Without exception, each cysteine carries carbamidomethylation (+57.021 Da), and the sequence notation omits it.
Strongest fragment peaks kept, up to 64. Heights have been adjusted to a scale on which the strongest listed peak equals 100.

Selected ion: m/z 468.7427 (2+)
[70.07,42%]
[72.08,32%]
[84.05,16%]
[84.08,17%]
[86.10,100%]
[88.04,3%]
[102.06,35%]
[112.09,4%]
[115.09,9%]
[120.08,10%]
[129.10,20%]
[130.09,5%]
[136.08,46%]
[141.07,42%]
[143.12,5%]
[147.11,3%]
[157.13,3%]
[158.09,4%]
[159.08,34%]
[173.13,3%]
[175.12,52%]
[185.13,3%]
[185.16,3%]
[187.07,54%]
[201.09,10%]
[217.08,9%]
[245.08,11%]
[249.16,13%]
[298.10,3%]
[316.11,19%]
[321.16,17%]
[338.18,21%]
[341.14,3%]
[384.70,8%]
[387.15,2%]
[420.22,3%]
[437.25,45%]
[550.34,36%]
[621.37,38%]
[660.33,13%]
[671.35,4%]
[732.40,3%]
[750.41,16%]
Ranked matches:
#1 ADEAIVYR (secure)
Intensity explained: 76% | Cleavages seen: 6 of 7 | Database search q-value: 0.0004 | Protein match: Uncharacterized protein (LMXM_17_0010, E9ARC2) | Residues: 638-645 | Taxon: Leishmania mexicana | Precursor neutral mass: 935.471 Da | Stretches of unproven order: A1-D2
Peak identities:
m/z 72.08: immonium V
m/z 84.05: immonium E-H2O
m/z 86.10: immonium L/I
m/z 88.04: immonium D
m/z 102.06: immonium E
m/z 112.09: immonium R-NH3
m/z 136.08: immonium Y
m/z 157.13: internal AI-CO
m/z 158.09: y1-NH3
m/z 159.08: a2
m/z 175.12: y1
m/z 185.13: internal AI
m/z 187.07: b2
m/z 201.09: internal EA
m/z 217.08: internal DE-CO
m/z 245.08: internal DE
m/z 298.10: b3-H2O
m/z 316.11: b3
m/z 321.16: y2-NH3
m/z 338.18: y2
m/z 387.15: b4
m/z 420.22: y3-NH3
m/z 437.25: y3
m/z 550.34: y4
m/z 621.37: y5
m/z 732.40: y6-H2O
m/z 750.41: y6

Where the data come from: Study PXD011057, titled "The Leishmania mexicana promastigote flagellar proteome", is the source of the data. Sample origin: Leishmania mexicana MHOM/GT/2001/U1103. Experimental condition: run type: fraction series; time: promastigote stage; material: deflagellated cell bodies; extract: detergent-soluble (1% octylglucoside supernatant); fraction: gel slice 3. The digestion used trypsin. Acquisition was done on Q Exactive.